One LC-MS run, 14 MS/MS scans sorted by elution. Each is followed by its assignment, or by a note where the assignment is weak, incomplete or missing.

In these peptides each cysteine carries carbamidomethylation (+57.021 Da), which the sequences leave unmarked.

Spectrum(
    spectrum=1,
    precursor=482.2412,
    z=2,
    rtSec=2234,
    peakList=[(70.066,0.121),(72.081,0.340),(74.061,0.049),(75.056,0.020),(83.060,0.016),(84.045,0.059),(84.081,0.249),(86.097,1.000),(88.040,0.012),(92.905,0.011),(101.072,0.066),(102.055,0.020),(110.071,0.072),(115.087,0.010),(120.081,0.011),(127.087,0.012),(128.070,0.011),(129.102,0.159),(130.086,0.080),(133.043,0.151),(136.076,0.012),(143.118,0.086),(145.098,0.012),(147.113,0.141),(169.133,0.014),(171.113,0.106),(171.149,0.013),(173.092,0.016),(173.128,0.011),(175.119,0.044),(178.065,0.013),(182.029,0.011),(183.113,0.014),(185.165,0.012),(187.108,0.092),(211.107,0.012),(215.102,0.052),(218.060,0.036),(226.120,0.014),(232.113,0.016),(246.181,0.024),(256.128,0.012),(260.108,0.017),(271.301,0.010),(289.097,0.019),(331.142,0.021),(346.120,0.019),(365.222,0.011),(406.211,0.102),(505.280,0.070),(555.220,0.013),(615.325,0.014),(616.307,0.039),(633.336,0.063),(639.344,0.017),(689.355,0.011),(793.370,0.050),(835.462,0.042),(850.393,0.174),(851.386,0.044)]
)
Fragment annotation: [(147.11, "y1 +K"), (246.18, "y2 +V"), (406.21, "y3 +C"), (505.28, "y4 +V"), (633.34, "y5 +Q"), (793.37, "y6 +C"), (850.39, "y7 +G"), (171.11, "b2 +LG"), (331.14, "b3 +C"), (129.10, "y1-H2O"), (130.09, "y1-NH3"), (616.31, "y5-NH3"), (143.12, "a2"), (218.06, "internal GC"), (232.11, "internal VC-CO"), (260.11, "internal VC"), (289.10, "internal CQ"), (346.12, "internal GCQ"), (72.08, "immonium V"), (84.05, "immonium Q-NH3"), (84.08, "immonium K-NH3"), (86.10, "immonium L/I"), (101.07, "immonium Q"), (133.04, "immonium C(cam)")]
Call: LGCQVCVK (prob. 0.99)
PTMs: only the fixed ones; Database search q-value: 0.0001; Residues the ladder does not order: none

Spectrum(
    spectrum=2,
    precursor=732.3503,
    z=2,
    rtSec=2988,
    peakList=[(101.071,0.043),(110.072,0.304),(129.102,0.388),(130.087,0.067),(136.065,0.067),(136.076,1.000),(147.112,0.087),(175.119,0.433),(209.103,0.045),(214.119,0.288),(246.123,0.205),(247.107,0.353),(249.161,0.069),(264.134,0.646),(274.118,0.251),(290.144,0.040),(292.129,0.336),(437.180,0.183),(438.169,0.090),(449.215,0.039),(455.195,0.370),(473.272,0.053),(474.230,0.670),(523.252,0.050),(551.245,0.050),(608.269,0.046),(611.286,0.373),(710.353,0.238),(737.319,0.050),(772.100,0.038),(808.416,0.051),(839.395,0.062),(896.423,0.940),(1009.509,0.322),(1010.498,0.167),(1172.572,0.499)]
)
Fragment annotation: [(175.12, "y1 +R"), (290.14, "y2 +D"), (474.23, "y4 +PS"), (611.29, "y5 +H"), (710.35, "y6 +V"), (839.40, "y7 +E"), (896.42, "y8 +G"), (1009.51, "y9 +I"), (1172.57, "y10 +Y"), (292.13, "b2 +QY"), (455.20, "b3 +Y"), (274.12, "b2-H2O"), (437.18, "b3-H2O"), (438.17, "b3-NH3"), (551.25, "b4-NH3"), (608.27, "b5-NH3"), (737.32, "b6-NH3"), (101.07, "a1"), (264.13, "a2"), (110.07, "immonium H"), (136.08, "immonium Y")]
Call: QYYIGEVHPSDR (prob. 0.99)
PTMs: none; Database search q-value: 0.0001; Residues the ladder does not order: Q1-Y2, P9-S10

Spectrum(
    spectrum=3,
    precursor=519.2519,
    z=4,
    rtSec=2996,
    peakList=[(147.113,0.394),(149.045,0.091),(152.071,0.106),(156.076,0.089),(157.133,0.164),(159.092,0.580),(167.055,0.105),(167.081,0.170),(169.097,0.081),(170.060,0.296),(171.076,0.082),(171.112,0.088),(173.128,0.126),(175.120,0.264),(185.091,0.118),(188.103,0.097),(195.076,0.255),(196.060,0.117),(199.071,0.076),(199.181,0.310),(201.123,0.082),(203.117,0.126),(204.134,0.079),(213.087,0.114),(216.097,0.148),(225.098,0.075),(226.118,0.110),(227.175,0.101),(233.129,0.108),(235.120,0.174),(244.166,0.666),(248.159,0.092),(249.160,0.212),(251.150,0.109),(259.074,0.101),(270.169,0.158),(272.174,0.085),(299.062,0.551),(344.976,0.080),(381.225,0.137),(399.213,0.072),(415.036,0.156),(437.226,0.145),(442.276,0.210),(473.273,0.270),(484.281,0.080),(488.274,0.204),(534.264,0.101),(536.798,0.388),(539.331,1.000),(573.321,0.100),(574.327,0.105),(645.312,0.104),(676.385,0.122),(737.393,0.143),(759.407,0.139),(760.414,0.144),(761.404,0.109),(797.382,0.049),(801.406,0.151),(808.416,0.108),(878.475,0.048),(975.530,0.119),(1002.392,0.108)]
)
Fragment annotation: [(175.12, "y1 +R"), (442.28, "y4 +PVA"), (539.33, "y5 +P"), (270.17, "y5²⁺"), (676.39, "y6 +H"), (878.48, "y8 +TT"), (975.53, "y9 +P"), (488.27, "y9²⁺"), (536.80, "y10²⁺ +P"), (437.23, "b3 +WLH"), (1002.39, "b8"), (760.41, "y7-NH3"), (272.17, "a2"), (534.26, "internal PPTTH"), (159.09, "immonium W")]
Call: WLHSM(ox)TDDPPTTHPPVAR (prob. 0.90)
PTMs: oxidation on M5; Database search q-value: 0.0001; Residues the ladder does not order: W1-H3, S4-D8, P15-A17

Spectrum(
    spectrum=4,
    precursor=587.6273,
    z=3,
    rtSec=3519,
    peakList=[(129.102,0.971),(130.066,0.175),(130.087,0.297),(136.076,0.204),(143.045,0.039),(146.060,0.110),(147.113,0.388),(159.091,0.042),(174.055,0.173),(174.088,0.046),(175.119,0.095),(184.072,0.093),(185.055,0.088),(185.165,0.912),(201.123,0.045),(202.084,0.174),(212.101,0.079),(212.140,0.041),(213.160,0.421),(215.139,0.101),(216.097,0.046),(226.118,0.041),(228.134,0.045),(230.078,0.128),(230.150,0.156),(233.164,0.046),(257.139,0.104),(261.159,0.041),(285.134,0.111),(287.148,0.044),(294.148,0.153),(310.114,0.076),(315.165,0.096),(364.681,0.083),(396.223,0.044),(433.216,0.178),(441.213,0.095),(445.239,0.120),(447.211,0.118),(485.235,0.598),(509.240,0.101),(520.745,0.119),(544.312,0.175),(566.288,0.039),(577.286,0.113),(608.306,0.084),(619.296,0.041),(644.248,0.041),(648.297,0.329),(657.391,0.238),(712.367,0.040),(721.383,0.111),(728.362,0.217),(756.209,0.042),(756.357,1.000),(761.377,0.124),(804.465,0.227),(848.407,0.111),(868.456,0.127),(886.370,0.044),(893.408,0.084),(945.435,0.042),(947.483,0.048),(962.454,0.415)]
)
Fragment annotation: [(147.11, "y1 +K"), (294.15, "y2 +M(ox)"), (509.24, "y4 +TN"), (608.31, "y5 +V"), (721.38, "y6 +L"), (868.46, "y7 +F"), (433.22, "b3 +FRE"), (619.30, "b4 +W"), (756.36, "b5 +H"), (893.41, "b6 +H"), (447.21, "b6²⁺"), (520.75, "b7²⁺ +F"), (577.29, "b8²⁺ +L"), (129.10, "y1-H2O"), (130.09, "y1-NH3"), (230.15, "y2-CH4SO"), (445.24, "y4-CH4SO"), (657.39, "y6-CH4SO"), (804.47, "y7-CH4SO"), (287.15, "b2-NH3"), (728.36, "a5"), (315.17, "internal VTN"), (159.09, "immonium W")]
Call: FREWHHFLVTNM(ox)K (prob. 0.99)
PTMs: oxidation on M12; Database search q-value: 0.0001; Residues the ladder does not order: F1-E3, T10-N11

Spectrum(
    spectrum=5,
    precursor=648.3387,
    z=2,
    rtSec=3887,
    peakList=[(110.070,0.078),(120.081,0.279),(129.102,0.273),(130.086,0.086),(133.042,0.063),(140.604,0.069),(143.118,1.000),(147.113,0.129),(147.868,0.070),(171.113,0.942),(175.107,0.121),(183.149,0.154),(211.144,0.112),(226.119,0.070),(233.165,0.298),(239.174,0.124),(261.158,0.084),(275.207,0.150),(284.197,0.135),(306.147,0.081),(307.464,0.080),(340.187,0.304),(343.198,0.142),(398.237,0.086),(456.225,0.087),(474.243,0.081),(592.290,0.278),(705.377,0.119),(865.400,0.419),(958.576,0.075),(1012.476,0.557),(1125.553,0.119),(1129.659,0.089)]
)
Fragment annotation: [(147.11, "y1 +K"), (275.21, "y2 +K"), (592.29, "y5 +SDD"), (705.38, "y6 +L"), (865.40, "y7 +C"), (1012.48, "y8 +F"), (1125.55, "y9 +L"), (171.11, "b2 +AV"), (284.20, "b3 +L"), (129.10, "y1-H2O"), (130.09, "y1-NH3"), (143.12, "a2"), (233.17, "internal LF-CO"), (261.16, "internal LF"), (120.08, "immonium F"), (133.04, "immonium C(cam)")]
Call: AVLFCLSDDKK (prob. 0.99)
PTMs: only the fixed ones; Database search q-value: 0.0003; Residues the ladder does not order: A1-V2, S7-D9

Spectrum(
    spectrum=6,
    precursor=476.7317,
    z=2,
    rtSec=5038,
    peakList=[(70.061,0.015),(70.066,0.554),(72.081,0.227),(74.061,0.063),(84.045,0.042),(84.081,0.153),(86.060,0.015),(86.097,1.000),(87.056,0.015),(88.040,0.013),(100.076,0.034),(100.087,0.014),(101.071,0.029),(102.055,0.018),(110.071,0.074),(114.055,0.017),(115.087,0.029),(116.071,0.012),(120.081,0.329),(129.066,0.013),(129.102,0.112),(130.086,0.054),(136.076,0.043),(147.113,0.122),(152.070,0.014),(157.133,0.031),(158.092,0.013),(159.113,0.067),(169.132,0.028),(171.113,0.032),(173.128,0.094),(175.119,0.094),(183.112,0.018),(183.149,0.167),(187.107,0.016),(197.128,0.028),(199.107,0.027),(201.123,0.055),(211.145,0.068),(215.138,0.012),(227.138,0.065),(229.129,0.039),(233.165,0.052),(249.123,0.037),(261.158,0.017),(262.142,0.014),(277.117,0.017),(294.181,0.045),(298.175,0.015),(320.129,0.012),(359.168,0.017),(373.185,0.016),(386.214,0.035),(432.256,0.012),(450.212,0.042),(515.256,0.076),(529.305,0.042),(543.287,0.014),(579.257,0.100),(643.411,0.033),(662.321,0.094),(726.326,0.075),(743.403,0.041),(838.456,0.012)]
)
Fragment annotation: [(175.12, "y1 +R"), (450.21, "y3 +QM(ox)"), (579.26, "y4 +E"), (726.33, "y5 +F"), (114.06, "b1 +(ac)-A"), (227.14, "b2 +L"), (158.09, "y1-NH3"), (386.21, "y3-CH4SO"), (515.26, "y4-CH4SO"), (86.06, "a1"), (84.05, "immonium E-H2O"), (86.10, "immonium L/I"), (101.07, "immonium Q"), (102.06, "immonium E"), (120.08, "immonium F")]
Call: (ac)-ALFEQM(ox)R (prob. 0.99)
PTMs: acetylation on the N-terminus and oxidation on M6; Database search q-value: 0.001; Residues the ladder does not order: Q5-M6

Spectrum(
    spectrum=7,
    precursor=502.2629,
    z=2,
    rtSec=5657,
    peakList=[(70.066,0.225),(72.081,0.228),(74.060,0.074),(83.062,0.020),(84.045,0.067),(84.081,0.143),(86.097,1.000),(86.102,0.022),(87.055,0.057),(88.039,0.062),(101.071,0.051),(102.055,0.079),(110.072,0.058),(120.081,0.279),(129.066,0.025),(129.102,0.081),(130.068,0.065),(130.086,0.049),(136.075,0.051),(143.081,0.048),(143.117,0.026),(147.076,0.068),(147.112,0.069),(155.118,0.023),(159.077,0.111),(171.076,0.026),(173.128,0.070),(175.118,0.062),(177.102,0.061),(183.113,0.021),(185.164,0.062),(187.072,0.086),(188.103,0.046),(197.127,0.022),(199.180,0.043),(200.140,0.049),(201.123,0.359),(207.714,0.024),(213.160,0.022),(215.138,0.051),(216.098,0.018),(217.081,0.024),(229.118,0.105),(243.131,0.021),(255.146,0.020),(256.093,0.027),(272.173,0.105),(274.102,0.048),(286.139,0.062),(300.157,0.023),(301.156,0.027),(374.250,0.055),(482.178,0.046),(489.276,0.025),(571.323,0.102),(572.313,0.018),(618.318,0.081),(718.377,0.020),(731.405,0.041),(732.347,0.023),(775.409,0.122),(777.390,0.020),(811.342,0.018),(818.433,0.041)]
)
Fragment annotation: [(175.12, "y1 +R"), (272.17, "y2 +P"), (571.32, "y5 +GIE"), (718.38, "y6 +F"), (775.41, "y7 +G"), (229.12, "b2 +DL"), (286.14, "b3 +G"), (732.35, "b7"), (255.15, "y2-NH3"), (88.04, "a1"), (201.12, "a2"), (300.16, "internal GIE"), (70.07, "immonium P"), (84.05, "immonium E-H2O"), (86.10, "immonium L/I"), (102.06, "immonium E"), (120.08, "immonium F")]
Call: DLGFGIEPR (prob. 0.95)
PTMs: none; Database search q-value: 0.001; Residues the ladder does not order: D1-L2, G5-E7

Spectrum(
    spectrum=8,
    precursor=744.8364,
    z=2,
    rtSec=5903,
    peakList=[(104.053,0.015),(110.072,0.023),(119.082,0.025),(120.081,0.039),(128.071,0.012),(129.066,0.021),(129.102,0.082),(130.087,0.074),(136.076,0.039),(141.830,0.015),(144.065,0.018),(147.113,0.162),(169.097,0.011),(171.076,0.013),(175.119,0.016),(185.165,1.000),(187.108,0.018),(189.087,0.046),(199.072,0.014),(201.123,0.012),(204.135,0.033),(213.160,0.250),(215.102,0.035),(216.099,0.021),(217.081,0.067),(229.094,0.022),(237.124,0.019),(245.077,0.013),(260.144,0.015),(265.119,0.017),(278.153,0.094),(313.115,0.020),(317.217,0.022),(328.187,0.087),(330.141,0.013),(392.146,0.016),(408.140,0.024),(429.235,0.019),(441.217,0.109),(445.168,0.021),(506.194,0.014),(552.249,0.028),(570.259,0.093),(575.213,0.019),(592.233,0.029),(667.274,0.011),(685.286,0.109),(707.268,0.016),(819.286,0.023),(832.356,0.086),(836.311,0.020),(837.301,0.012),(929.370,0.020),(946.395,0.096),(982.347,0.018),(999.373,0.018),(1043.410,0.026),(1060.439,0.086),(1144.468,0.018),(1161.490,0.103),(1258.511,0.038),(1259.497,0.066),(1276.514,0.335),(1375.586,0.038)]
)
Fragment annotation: [(147.11, "y1 +K"), (278.15, "y2 +M"), (441.22, "y3 +Y"), (570.26, "y4 +E"), (685.29, "y5 +D"), (832.36, "y6 +F"), (946.40, "y7 +N"), (1060.44, "y8 +N"), (1161.49, "y9 +T"), (1276.51, "y10 +D"), (1375.59, "y11 +V"), (213.16, "b2 +LV"), (328.19, "b3 +D"), (429.24, "b4 +T"), (129.10, "y1-H2O"), (130.09, "y1-NH3"), (260.14, "y2-H2O"), (552.25, "y4-H2O"), (667.27, "y5-H2O"), (929.37, "y7-NH3"), (1043.41, "y8-NH3"), (1144.47, "y9-NH3"), (1258.51, "y10-H2O"), (1259.50, "y10-NH3"), (185.17, "a2"), (187.11, "internal VD-CO"), (189.09, "internal DT-CO"), (199.07, "internal DT-H2O"), (215.10, "internal VD"), (216.10, "internal TN"), (217.08, "internal DT"), (229.09, "internal NN"), (245.08, "internal DE"), (330.14, "internal TNN"), (392.15, "internal FDE"), (408.14, "internal DEY"), (445.17, "internal DTNN"), (104.05, "immonium M"), (120.08, "immonium F"), (136.08, "immonium Y")]
Call: LVDTNNFDEYMK (prob. 0.99)
PTMs: none; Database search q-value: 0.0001; Residues the ladder does not order: none

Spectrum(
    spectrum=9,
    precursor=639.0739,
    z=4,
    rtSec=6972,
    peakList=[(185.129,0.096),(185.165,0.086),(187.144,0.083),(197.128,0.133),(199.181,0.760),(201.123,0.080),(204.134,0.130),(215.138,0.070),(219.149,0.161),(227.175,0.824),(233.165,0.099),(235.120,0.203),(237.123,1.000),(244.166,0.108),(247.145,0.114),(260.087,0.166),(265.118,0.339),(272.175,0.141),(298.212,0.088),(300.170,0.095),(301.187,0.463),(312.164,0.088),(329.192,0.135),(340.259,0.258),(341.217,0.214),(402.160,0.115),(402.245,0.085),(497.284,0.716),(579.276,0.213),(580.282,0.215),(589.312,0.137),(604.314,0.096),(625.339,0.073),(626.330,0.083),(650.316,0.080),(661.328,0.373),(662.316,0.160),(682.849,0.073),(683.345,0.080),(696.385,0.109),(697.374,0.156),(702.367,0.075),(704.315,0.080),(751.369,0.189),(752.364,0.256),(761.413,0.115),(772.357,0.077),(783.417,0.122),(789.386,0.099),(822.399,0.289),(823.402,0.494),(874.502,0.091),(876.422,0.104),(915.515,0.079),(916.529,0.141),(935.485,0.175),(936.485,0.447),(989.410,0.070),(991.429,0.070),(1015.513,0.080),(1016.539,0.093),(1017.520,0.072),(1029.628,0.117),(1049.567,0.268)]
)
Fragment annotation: [(244.17, "y2 +PK"), (341.22, "y3 +P"), (625.34, "y5 +FH"), (783.42, "y7 +TG"), (682.85, "b12²⁺"), (683.35, "b12²⁺ iso1")]
Call: SRAEEGKENILHCFVTGFHPPK (prob. 0.60)
Apparently also in the isolation window: LLIIATAPYGDK/2 at m/z 637.87, with b2 227.18, b3 340.26, y5 579.28, y6 650.32, y8 822.40, y9 935.49

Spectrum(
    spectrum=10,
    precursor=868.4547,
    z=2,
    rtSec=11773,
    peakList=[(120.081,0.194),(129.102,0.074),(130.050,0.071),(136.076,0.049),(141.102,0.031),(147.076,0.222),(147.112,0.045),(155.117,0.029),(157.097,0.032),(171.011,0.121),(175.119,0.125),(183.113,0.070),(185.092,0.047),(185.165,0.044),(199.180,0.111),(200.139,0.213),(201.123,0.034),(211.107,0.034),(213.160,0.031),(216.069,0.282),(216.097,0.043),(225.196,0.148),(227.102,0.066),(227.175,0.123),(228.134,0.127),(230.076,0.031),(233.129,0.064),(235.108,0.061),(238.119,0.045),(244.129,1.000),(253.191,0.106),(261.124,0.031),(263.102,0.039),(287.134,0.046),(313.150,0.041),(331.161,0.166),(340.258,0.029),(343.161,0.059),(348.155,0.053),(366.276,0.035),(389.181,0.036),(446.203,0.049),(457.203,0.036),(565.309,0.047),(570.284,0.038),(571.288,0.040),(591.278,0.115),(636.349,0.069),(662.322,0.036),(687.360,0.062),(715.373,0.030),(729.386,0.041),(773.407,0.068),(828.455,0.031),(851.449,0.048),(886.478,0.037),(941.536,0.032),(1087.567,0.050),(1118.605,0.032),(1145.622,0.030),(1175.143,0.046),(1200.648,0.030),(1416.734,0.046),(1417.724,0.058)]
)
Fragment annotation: [(147.08, "y1 +Q"), (244.13, "y2 +P"), (331.16, "y3 +S"), (591.28, "y5 +PY"), (157.10, "b2 +VG"), (715.37, "b7"), (828.46, "b8 +L"), (941.54, "b9 +L"), (1145.62, "b11 +GF"), (130.05, "y1-NH3"), (227.10, "y2-NH3"), (313.15, "y3-H2O"), (129.10, "a2"), (185.09, "internal SP"), (199.18, "internal IL-CO"), (227.18, "internal IL"), (233.13, "internal PY-CO"), (261.12, "internal PY"), (340.26, "internal ILL"), (348.16, "internal PYS"), (389.18, "internal PYQ"), (446.20, "internal GPYQ"), (120.08, "immonium F"), (136.08, "immonium Y")]
Call: VGPYQGILLGFPYSPQ (prob. 0.99)
PTMs: none; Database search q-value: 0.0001; Residues the ladder does not order: V1-G2, P3-I7, G10-F11, P12-Y13

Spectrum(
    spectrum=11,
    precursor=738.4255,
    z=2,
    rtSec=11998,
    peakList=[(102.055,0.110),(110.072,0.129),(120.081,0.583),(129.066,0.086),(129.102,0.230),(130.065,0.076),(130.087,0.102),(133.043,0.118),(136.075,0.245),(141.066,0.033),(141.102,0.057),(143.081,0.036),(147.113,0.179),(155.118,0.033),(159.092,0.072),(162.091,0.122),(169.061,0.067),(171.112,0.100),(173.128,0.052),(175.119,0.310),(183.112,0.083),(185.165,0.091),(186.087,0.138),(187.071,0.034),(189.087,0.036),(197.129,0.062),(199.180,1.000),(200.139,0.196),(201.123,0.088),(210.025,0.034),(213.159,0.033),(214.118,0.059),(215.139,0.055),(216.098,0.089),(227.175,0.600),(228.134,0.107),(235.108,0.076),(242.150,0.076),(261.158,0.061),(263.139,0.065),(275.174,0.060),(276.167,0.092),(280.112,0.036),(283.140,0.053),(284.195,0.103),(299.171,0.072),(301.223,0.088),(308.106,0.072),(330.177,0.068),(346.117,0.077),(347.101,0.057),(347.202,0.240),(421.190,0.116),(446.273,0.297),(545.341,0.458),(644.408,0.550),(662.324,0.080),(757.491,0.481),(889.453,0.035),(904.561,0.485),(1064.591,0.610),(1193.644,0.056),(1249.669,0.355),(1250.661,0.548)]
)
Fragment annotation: [(175.12, "y1 +R"), (276.17, "y2 +T"), (347.20, "y3 +A"), (446.27, "y4 +V"), (545.34, "y5 +V"), (644.41, "y6 +V"), (757.49, "y7 +L"), (904.56, "y8 +F"), (1064.59, "y9 +C"), (1249.67, "y11 +GQ"), (227.18, "b2 +LL"), (284.20, "b3 +G"), (330.18, "y3-NH3"), (199.18, "a2"), (171.11, "internal LG"), (185.17, "internal LV-CO"), (186.09, "internal GQ"), (213.16, "internal LV"), (261.16, "internal FL"), (280.11, "internal CF-CO"), (299.17, "internal LGQ"), (308.11, "internal CF"), (346.12, "internal GQC"), (421.19, "internal CFL"), (120.08, "immonium F"), (133.04, "immonium C(cam)")]
Call: LLGQCFLVVVATR (prob. 0.99)
PTMs: only the fixed ones; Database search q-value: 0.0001; Residues the ladder does not order: none

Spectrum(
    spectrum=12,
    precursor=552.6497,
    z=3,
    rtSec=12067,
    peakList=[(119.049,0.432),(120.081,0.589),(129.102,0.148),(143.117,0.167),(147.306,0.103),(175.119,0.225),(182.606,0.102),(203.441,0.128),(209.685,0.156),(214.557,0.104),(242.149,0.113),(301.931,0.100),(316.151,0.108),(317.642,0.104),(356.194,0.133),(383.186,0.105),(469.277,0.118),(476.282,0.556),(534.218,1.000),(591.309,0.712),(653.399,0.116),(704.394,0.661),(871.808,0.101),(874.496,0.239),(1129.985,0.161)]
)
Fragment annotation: [(175.12, "y1 +R"), (476.28, "y4 +SLT"), (591.31, "y5 +D"), (704.39, "y6 +L"), (874.50, "y8 +GI"), (242.15, "b2 +IQ"), (356.19, "b3 +N"), (469.28, "b4 +L"), (653.40, "b6 +LA"), (316.15, "internal LDS")]
Call: IQNLLAEGILDSLTR (prob. 0.99)
PTMs: none; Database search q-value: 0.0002; Residues the ladder does not order: I1-Q2, L5-A6, G8-I9, S12-T14

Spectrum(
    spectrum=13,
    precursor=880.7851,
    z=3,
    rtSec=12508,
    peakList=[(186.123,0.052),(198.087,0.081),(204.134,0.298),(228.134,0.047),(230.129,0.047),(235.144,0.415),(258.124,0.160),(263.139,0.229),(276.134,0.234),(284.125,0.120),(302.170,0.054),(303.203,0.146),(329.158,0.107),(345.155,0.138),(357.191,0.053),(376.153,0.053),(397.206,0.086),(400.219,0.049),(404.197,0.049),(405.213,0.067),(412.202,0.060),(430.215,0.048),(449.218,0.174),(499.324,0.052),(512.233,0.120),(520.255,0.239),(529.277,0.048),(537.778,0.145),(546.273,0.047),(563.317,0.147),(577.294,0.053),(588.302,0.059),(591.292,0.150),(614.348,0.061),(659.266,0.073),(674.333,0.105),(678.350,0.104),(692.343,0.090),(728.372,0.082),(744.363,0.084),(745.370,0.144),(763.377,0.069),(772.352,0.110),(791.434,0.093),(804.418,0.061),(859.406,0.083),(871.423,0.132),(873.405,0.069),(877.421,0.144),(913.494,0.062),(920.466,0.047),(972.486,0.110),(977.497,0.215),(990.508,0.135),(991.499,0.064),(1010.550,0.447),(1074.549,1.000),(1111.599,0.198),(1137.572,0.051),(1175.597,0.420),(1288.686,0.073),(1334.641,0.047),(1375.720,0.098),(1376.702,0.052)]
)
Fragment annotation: [(204.13, "y2 +GK"), (303.20, "y3 +V"), (563.32, "y5 +M(ox)I"), (678.35, "y6 +D"), (791.43, "y7 +I"), (977.50, "y9 +GE"), (1074.55, "y10 +P"), (537.78, "y10²⁺"), (1175.60, "y11 +T"), (588.30, "y11²⁺"), (1288.69, "y12 +I"), (1375.72, "y13 +S"), (263.14, "b2 +YV"), (449.22, "b3 +W"), (520.26, "b4 +A"), (591.29, "b5 +A"), (692.34, "b6 +T"), (763.38, "b7 +A"), (877.42, "b9 +GG"), (990.51, "b10 +I"), (1137.57, "b11 +F"), (186.12, "y2-H2O"), (499.32, "y5-CH4SO"), (614.35, "y6-CH4SO"), (913.49, "y9-CH4SO"), (1010.55, "y10-CH4SO"), (1111.60, "y11-CH4SO"), (674.33, "b6-H2O"), (745.37, "b7-H2O"), (859.41, "b9-H2O"), (972.49, "b10-H2O"), (1334.64, "b13-H2O"), (235.14, "a2"), (228.13, "internal GGI"), (230.13, "internal WA-CO"), (258.12, "internal WA"), (276.13, "internal FQ"), (284.13, "internal PGE"), (302.17, "internal SIT"), (329.16, "internal WAA"), (357.19, "internal VWA"), (376.15, "internal IDM(ox)"), (397.21, "internal PGEI"), (512.23, "internal PGEID"), (659.27, "internal PGEIDM(ox)")]
Call: YVWAATAGGIFQSITPGEIDM(ox)IVGK (prob. 0.99)
PTMs: oxidation on M21; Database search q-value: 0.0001; Residues the ladder does not order: Y1-V2, G17-E18, M21-I22, G24-K25

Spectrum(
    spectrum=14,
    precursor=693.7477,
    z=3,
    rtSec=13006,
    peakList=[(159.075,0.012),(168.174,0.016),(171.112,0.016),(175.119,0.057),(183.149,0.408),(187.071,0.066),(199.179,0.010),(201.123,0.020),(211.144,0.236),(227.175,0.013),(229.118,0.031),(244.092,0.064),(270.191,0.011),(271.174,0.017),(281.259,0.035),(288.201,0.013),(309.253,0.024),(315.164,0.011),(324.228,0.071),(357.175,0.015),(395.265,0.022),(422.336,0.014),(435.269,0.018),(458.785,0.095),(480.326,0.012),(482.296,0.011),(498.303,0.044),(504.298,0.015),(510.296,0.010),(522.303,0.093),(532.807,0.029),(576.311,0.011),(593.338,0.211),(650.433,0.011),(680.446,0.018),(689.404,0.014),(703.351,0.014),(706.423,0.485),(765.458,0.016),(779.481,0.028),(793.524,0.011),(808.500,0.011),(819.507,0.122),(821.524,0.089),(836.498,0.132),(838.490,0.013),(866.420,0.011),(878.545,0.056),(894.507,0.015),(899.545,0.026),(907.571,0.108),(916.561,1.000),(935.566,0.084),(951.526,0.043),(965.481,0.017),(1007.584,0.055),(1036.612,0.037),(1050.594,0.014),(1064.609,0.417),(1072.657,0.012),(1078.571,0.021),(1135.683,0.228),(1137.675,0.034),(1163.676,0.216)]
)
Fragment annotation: [(175.12, "y1 +R"), (288.20, "y2 +L"), (435.27, "y3 +F"), (522.30, "y4 +S"), (593.34, "y5 +A"), (706.42, "y6 +L"), (819.51, "y7 +I"), (916.56, "y8 +P"), (458.79, "y8²⁺"), (1072.66, "y10 +GV"), (229.12, "b2 +ID"), (498.30, "b4 +LR"), (821.52, "b7 +PIL"), (878.55, "b8 +G"), (1007.58, "b9 +E"), (504.30, "b9²⁺"), (1064.61, "b10 +G"), (532.81, "b10²⁺"), (1163.68, "b11 +V"), (270.19, "y2-H2O"), (271.17, "y2-NH3"), (576.31, "y5-NH3"), (689.40, "y6-NH3"), (201.12, "a2"), (793.52, "a7"), (1036.61, "a10"), (1135.68, "a11"), (159.08, "internal AS"), (171.11, "internal LG"), (183.15, "internal PI-CO"), (187.07, "internal GE"), (199.18, "internal IL-CO"), (211.14, "internal PI"), (227.18, "internal IL"), (244.09, "internal GEG"), (324.23, "internal PIL"), (357.18, "internal LGEG"), (395.27, "internal PILA"), (480.33, "internal LRPI"), (482.30, "internal PILAS")]
Call: IDLRPILGEGVPILASFLR (prob. 0.99)
PTMs: none; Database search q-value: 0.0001; Residues the ladder does not order: I1-D2, L3-R4, P5-L7

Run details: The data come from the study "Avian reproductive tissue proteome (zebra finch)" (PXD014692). Sample origin: Taeniopygia guttata. Sample conditions: run type: fraction series; extract: RIPA buffer protein extract, SDS-PAGE in-gel tryptic digest. The peptides result from digestion with trypsin. Instrument: Q Exactive, HCD.